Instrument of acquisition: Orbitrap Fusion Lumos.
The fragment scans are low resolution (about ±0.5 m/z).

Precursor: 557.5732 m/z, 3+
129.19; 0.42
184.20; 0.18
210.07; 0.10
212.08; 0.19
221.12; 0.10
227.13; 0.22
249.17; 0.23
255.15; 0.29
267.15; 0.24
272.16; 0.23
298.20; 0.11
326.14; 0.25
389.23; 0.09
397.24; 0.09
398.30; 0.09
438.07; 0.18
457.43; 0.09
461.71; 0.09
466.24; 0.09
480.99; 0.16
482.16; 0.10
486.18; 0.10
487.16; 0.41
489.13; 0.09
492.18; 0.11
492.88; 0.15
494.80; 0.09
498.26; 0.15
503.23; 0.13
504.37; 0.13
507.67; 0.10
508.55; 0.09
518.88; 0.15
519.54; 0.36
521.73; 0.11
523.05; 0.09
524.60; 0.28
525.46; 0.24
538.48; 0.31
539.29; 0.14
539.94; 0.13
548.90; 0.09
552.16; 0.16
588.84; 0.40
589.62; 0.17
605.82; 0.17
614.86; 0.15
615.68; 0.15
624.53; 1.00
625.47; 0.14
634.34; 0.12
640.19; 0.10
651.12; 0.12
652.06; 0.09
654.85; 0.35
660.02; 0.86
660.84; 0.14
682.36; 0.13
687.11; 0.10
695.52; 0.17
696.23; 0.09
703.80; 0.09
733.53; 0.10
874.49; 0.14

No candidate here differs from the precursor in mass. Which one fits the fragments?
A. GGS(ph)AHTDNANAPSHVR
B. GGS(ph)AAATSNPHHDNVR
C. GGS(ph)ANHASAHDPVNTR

Answer: B
Totals of matched b and y ions: 7 for A, 11 for B and 5 for C.

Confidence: 99%
Assigned peaks: b4-98 = 255.15, b5-98 = 326.14, b6-98 = 397.24, y14-98^3 = 487.16, y8^2 = 494.80, b7-98 = 498.26, y4 = 503.23, y14^3 = 519.54, y9^2 = 538.48, y10^2 = 588.84, y11^2 = 624.53, y5 = 640.19, y12^2 = 660.02, y13^2 = 695.52, y7 = 874.49